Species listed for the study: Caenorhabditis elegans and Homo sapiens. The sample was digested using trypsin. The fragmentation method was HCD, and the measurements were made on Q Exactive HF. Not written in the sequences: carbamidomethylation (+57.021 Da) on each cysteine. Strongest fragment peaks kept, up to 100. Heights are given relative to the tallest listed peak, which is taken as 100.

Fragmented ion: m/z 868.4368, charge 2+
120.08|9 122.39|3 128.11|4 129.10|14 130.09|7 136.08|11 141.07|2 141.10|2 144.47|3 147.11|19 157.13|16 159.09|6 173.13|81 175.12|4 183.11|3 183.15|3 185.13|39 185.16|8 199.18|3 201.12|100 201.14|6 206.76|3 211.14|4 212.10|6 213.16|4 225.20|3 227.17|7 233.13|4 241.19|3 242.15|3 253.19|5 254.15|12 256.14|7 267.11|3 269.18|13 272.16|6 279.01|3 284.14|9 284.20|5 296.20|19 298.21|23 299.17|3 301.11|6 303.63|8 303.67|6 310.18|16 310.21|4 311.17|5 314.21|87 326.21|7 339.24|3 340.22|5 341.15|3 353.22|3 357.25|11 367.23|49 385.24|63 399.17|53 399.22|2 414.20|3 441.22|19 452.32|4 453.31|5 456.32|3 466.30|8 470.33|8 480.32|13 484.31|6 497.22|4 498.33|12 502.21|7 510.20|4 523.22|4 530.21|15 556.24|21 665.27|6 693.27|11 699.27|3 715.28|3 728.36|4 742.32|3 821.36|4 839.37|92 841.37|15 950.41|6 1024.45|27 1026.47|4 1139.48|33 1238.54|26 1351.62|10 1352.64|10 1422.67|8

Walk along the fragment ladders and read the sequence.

From precursor m/z 868.4368 and charge 2+, the neutral mass comes to 1734.859 Da.

y ladder as read from the C-terminus, with water plus a proton (19.018) as the base:
y1 147.11: +128.09 = K
y2 310.18: +163.07 = Y
y3 441.22: +131.04 = M
y4 556.24: +115.02 = D
y5 742.32: +186.08 = W
y6 839.37: +97.05 = P
y8 1024.45: +185.08 = a gap that could be A + N, or G + Q
y9 1139.48: +115.03 = D
y10 1238.54: +99.06 = V
y12 1422.67: +184.13 = a gap that could be A + L/I
Beyond the last y ion, up to the whole peptide (MH+): 313.20 = a gap of unknown composition

b series, N-terminal end first, starting from the mass of a proton (1.007):
b2 201.12: +200.11 = a gap that could be L/I + S, or T + V
b3 314.21: +113.09 = L/I
b4 385.24: +71.03 = A
b5 498.33: +113.09 = L/I

Putting the steps together: {200.11}LALVD{185.08}PWDMYK. This is not a full sequence. Leu and Ile weigh the same, so both are written L.

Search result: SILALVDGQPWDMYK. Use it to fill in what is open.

200.11: SI, 200.116 by calculation
185.08: GQ, 185.080 by calculation
The peptide's calculated mass is 1734.865 Da.

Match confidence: 99%
Peak assignments: y1 +K 147.11 | y2 +Y 310.18 | y3 +M 441.22 | y4 +D 556.24 | y5 +W 742.32 | y6 +P 839.37 | y8 +GQ 1024.45 | y9 +D 1139.48 | y10 +V 1238.54 | y12 +AL 1422.67 | b2 +SI 201.12 | b3 +L 314.21 | b4 +A 385.24 | b5 +L 498.33 | y1-H2O 129.10 | y1-NH3 130.09 | y6-H2O 821.36 | y7-NH3 950.41 | b2-H2O 183.11 | b3-H2O 296.20 | b4-H2O 367.23 | b5-H2O 480.32 | a2 173.13 | a4 357.25 | a5 470.33 | int. LA-CO 157.13 | int. LA 185.13 | int. LV-CO 185.16 | int. IL-CO 199.18 | int. LV 213.16 | int. IL 227.17 | int. PW-CO 256.14 | int. PW 284.14 | int. ALV 284.20 | int. ILA 298.21 | int. DGQ 301.11 | int. PWD 399.17 | int. ALVD 399.22 | int. PWDM 530.21 | int. PWDMY 693.27 | imm Y 136.08 | imm W 159.09